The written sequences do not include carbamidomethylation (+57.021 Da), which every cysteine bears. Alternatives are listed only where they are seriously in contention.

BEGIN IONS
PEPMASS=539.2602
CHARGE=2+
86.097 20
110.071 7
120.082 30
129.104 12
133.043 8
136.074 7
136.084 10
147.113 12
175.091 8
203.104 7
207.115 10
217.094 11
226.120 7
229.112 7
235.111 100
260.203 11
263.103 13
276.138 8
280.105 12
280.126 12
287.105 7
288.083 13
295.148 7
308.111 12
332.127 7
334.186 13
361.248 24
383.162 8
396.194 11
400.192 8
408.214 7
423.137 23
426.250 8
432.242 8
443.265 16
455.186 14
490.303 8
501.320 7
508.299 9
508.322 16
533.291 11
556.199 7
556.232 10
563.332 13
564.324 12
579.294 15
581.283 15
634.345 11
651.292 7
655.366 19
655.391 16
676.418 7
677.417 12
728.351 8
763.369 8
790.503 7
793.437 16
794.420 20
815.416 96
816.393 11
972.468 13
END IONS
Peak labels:
86.10	immonium L/I
120.08	immonium F
129.10	y1-H2O
133.04	immonium C(cam)
147.11	y1
235.11	a2
260.20	y2
263.10	b2
295.15	internal FF
308.11	internal FC
361.25	y3
396.19	internal FFT
408.21	y6^2+
423.14	b3
490.30	y4-H2O
508.32	y4
655.39	y5
815.42	y6
Rank 1: DFCFFTIK, 99%
Modified residues: only the fixed ones | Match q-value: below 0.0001 | From protein: SURP and G-patch domain-containing protein 2 (SUGP2, Q8IX01) | Taxon: Homo sapiens | Stretches of unproven order: D1-F2

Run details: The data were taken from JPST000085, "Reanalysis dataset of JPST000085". The biological source of the sample is Homo sapiens. Sample details: strain: 585A1 induced pluripotent stem cell line; material: cells. Protease: trypsin. The instrument in this experiment was TripleTOF 5600.